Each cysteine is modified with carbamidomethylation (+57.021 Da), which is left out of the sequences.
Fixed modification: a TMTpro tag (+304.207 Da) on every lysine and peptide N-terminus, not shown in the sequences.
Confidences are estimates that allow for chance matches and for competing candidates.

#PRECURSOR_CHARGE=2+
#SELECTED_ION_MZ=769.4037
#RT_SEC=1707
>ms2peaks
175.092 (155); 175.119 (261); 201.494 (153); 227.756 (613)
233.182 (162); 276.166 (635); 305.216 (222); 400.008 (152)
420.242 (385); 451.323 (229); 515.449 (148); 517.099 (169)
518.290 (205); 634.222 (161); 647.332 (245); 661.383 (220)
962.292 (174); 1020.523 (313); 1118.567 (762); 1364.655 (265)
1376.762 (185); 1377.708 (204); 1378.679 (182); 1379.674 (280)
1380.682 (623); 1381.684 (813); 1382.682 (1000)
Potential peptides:
- DIQTEEIETR (confidence 0.99)
Mods: only the fixed ones | Calculated mass: 1536.7956 Da | Explained intensity: 36% | Cleavages seen: 6 of 9 | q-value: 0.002 | Protein match: Cytoplasmic dynein 2 intermediate chain 1 (DYNC2I1, Q8WVS4) | Position in protein: 543-552 | Species: Homo sapiens | Neutral mass: 1536.793 Da | Stretches of unproven order: I2-Q3, T4-E5, I7-E8
Fragment assignments: 175.119 = y1+; 276.166 = y2+; 518.290 = y4+; 647.332 = y5+; 1118.567 = y9+; 420.242 = b1+; 661.383 = b3+; 1020.523 = b6+; 305.216 = whole tag

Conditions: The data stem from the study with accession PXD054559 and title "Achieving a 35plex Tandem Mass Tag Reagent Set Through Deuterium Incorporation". The analysed material came from Homo sapiens. The sample: material: cells. Enzymatic digestion was performed using trypsin. MS2 fragmentation method: HCD.